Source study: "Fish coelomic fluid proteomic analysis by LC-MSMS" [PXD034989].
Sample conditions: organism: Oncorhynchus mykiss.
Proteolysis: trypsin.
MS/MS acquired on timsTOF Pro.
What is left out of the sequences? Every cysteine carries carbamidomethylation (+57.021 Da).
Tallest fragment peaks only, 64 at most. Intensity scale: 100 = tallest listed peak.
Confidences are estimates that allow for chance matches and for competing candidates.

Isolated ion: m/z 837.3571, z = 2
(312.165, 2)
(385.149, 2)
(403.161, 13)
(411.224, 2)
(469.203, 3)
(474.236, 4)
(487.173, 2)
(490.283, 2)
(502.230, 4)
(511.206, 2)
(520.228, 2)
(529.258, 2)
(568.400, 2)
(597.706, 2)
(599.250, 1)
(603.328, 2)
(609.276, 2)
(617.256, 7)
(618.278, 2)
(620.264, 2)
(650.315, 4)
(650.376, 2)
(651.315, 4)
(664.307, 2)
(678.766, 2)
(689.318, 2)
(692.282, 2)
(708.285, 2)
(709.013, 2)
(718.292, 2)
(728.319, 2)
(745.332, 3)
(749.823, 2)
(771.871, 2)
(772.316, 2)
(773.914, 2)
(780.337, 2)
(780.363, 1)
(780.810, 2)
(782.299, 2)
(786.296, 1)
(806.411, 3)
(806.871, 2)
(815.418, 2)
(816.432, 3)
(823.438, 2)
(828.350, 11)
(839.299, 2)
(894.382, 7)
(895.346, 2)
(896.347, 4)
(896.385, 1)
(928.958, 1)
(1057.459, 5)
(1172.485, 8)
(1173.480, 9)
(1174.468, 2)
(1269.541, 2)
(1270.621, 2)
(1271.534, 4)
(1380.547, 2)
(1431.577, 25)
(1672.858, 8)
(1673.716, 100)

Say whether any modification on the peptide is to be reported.
No, none.

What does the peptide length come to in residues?
13 residues in total.

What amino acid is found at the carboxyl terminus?
Lysine (K).

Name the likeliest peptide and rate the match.
LECVDYDECLTEK [high]

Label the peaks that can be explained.
490.283 y4; 650.315 y5; 894.382 y7; 1057.459 y8; 1172.485 y9; 1271.534 y10; 1431.577 y11; 780.810 y12 2+; 403.161 b3; 502.230 b4; 617.256 b5; 895.346 b7; 520.228 y8-H2O 2+; 385.149 b3-H2O; 599.250 b5-H2O; 1380.547 b11-H2O; 474.236 a4; 828.350 prec-H2O 2+; 1173.480 y9 iso1

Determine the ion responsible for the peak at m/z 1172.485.
m/z 1172.485 is labelled y9, which refers to the last 9 residues (DYDECLTEK), charge 1+.

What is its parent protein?
Latent-transforming growth factor beta-binding protein 1 (A0A8K9VDD2, Oncorhynchus mykiss), residues 1804 to 1816; the same sequence is also encoded elsewhere (other genes: 9).